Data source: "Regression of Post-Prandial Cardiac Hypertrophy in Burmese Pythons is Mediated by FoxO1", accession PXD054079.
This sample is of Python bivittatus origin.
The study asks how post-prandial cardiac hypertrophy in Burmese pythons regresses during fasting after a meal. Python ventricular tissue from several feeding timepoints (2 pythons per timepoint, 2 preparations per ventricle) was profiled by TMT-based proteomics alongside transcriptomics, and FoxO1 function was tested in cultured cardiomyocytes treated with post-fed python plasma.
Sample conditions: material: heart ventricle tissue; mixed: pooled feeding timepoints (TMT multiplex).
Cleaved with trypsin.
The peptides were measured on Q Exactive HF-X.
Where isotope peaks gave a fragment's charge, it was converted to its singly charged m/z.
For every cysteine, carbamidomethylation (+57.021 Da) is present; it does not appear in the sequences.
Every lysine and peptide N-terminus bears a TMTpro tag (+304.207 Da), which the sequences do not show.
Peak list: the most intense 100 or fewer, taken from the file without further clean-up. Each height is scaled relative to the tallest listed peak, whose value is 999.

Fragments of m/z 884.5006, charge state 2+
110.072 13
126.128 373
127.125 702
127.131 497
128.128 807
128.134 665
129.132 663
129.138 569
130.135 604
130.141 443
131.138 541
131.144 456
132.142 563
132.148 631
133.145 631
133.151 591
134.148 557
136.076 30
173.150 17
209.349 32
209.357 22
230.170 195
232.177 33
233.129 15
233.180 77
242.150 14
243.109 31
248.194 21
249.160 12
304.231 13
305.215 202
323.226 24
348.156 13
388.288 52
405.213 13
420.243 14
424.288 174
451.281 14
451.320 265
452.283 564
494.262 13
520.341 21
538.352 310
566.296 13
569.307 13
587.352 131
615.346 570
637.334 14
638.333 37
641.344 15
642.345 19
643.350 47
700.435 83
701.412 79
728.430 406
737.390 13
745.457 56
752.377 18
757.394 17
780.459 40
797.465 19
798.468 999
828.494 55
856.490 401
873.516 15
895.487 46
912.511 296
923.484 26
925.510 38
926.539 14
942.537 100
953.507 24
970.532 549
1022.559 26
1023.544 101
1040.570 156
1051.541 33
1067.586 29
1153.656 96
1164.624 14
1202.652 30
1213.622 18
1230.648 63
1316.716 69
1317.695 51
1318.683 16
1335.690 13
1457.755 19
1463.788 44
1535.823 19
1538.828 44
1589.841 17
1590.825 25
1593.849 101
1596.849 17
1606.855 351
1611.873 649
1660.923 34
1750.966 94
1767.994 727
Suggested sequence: FYIQNPYSK
Estimated confidence: 0.99
Modified residues: only the fixed ones; Mass error: +0.8 ppm
Fragment assignments: reporter (126.13), reporter (127.13), reporter (127.13), reporter (128.13), reporter (128.13), reporter (129.13), reporter (129.14), reporter (130.14), reporter (130.14), reporter (131.14), reporter (131.14), reporter (132.14), reporter (132.15), reporter (133.15), reporter (133.15), reporter (134.15), imm. Y (136.08), int IQ (242.15), int QN (243.11), tag ion (305.22), int PYS (348.16), int YIQ (405.21), a1 (424.29), y1 (451.32), b1 (452.28), y2-H2O (520.34), y2 (538.35), a2 (587.35), b2 (615.35), a3 (700.44), y3 (701.41), b3 (728.43), y4-H2O (780.46), y4 (798.47), a4 (828.49), b4 (856.49), y5-NH3 (895.49), y5 (912.51), a5 (942.54), b5-NH3 (953.51), b5 (970.53), y6-H2O (1022.56), y6-NH3 (1023.54), y6 (1040.57), b6 (1067.59), y7 (1153.66), a7 (1202.65), b7-NH3 (1213.62), b7 (1230.65), y8 (1316.72), parent (1767.99)